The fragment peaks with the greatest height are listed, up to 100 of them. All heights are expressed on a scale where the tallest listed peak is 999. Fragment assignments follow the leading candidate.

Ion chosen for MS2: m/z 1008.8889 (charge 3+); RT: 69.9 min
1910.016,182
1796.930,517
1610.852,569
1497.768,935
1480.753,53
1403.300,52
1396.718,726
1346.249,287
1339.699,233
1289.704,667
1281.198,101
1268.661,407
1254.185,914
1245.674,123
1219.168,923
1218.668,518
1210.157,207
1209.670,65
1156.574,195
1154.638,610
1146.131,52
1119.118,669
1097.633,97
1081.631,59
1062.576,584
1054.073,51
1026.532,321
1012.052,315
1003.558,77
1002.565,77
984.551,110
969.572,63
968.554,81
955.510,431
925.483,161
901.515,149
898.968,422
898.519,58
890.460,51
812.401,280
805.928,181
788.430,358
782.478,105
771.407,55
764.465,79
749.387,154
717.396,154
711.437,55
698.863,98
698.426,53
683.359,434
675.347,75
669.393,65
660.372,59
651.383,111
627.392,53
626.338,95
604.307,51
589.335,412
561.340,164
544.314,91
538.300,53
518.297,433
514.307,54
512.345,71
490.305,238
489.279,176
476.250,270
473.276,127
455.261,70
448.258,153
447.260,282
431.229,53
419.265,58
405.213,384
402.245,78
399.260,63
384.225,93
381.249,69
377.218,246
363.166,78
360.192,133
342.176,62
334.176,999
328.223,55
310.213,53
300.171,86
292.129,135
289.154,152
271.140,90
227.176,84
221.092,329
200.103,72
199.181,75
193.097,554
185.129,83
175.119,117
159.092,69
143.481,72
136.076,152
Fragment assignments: [(175.119, "y1 +R"), (402.245, "y3 +NL"), (489.279, "y4 +S"), (626.338, "y5 +H"), (683.359, "y6 +G"), (812.401, "y7 +E"), (925.483, "y8 +L"), (1026.532, "y9 +T"), (1268.661, "y11 +LE"), (1339.699, "y12 +A"), (1396.718, "y13 +G"), (698.863, "y13²⁺"), (1497.768, "y14 +T"), (749.387, "y14²⁺"), (1610.852, "y15 +L"), (805.928, "y15²⁺"), (1796.930, "y16 +W"), (898.968, "y16²⁺"), (1910.016, "y17 +L"), (955.510, "y17²⁺"), (1012.052, "y18²⁺ +L"), (1062.576, "y19²⁺ +T"), (1119.118, "y20²⁺ +L"), (1154.638, "y21²⁺ +A"), (1218.668, "y22²⁺ +Q"), (1254.185, "y23²⁺ +A"), (1289.704, "y24²⁺ +A"), (1346.249, "y25²⁺ +L"), (221.092, "b2 +GY"), (334.176, "b3 +I"), (447.260, "b4 +L"), (518.297, "b5 +A"), (589.335, "b6 +A"), (717.396, "b7 +Q"), (788.430, "b8 +A"), (901.515, "b9 +L"), (1002.565, "b10 +T"), (1480.753, "y14-NH3"), (890.460, "y16-NH3²⁺"), (1054.073, "y19-NH3²⁺"), (1146.131, "y21-NH3²⁺"), (1209.670, "y22-H2O²⁺"), (1210.157, "y22-NH3²⁺"), (1245.674, "y23-NH3²⁺"), (1281.198, "y24-NH3²⁺"), (771.407, "b8-NH3"), (984.551, "b10-H2O"), (1097.633, "b11-H2O"), (193.097, "a2"), (419.265, "a4"), (490.305, "a5"), (561.340, "a6"), (185.129, "internal LA"), (199.181, "internal IL-CO"), (200.103, "internal AQ"), (227.176, "internal IL"), (271.140, "internal AAQ"), (300.171, "internal LW"), (310.213, "internal LTL-H2O"), (328.223, "internal LTL"), (342.176, "internal AAQA"), (384.225, "internal LAAQ"), (399.260, "internal ALTL"), (136.076, "Imm-Y"), (159.092, "Imm-W"), (1219.168, "y22²⁺ isotope")]
Best hit: GYILAAQALTLLWLTGALETLEGHSNLR
Confidence: 99%
PTMs: none
Chemical formula: C138H222N36O40
Monoisotopic mass: 3023.6444 Da
Explained intensity: 84%
Bond coverage: 24 of 27
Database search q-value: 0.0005
Measured neutral mass: 3023.645 Da

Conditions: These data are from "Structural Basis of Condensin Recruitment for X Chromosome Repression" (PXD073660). The sample was obtained from Caenorhabditis elegans. Experimental condition: treatment: BS3 cross-linking; dose: 0.5 mM BS3; extract: in-gel trypsin digest of cross-linked bands. Protein digestion was performed with trypsin. Instrument: Orbitrap Ascend.